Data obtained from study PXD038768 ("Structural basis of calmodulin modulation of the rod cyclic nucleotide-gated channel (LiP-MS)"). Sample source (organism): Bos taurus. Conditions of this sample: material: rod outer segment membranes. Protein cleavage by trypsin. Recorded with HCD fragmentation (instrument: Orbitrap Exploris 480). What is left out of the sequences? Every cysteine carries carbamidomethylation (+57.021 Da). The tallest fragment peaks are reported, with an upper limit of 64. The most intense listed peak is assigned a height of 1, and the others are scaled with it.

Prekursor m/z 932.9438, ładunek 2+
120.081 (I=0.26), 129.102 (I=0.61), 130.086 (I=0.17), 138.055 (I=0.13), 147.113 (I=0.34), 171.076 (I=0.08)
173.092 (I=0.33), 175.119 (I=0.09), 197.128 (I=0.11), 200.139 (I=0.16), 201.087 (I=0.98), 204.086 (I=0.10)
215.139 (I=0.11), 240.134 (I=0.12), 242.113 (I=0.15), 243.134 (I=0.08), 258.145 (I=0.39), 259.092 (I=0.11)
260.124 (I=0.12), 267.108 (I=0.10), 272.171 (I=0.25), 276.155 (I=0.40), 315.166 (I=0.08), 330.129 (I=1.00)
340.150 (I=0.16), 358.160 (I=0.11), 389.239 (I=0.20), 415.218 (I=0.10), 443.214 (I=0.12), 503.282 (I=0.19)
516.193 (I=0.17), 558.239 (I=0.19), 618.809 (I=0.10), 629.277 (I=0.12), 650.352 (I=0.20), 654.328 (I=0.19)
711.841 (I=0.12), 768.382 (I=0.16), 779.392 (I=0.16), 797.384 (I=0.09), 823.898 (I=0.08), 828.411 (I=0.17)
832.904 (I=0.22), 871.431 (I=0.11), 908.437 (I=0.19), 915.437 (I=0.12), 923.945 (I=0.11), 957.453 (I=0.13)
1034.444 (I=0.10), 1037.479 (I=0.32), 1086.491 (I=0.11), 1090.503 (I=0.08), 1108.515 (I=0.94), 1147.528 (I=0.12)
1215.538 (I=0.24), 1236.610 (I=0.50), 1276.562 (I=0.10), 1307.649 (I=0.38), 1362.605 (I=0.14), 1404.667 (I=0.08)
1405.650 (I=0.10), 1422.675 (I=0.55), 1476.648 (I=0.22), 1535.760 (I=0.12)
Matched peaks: 147.11 (y1+), 276.16 (y2+), 389.24 (y3+), 503.28 (y4+), 650.35 (y5+), 779.39 (y6+), 908.44 (y7+), 1037.48 (y8+), 1108.52 (y9+), 1236.61 (y10+), 618.81 (y10++), 1307.65 (y11+), 654.33 (y11++), 1422.68 (y12+), 711.84 (y12++), 1535.76 (y13+), 768.38 (y13++), 832.90 (y14++), 201.09 (b2+), 330.13 (b3+), 443.21 (b4+), 558.24 (b5+), 629.28 (b6+), 828.41 (b8+), 957.45 (b9+), 1086.49 (b10+), 1215.54 (b11+), 1362.61 (b12+), 1476.65 (b13+), 129.10 (y1-H2O+), 130.09 (y1-NH3+), 258.15 (y2-H2O+), 1090.50 (y9-H2O+), 1404.67 (y12-H2O+), 1405.65 (y12-NH3+), 823.90 (y14-H2O++), 173.09 (a2+), 415.22 (a4+), 923.95 (p-H2O++), 200.14 (internal AK), 215.14 (internal EI-CO), 243.13 (internal EI), 259.09 (internal EE), 315.17 (internal DAK), 340.15 (internal EID-H2O), 358.16 (internal EID), 120.08 (immonium F)
Peptide: AEEIDAKAEEEFNIEK
Estimated probability: 99%
Could also be: n/a
Mods: none
Elemental formula: C80H125N19O32
Theoretical neutral mass: 1863.8738 Da
Cleavages seen: 14 of 15
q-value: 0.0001
Order not fixed by the main ion series: A1-E2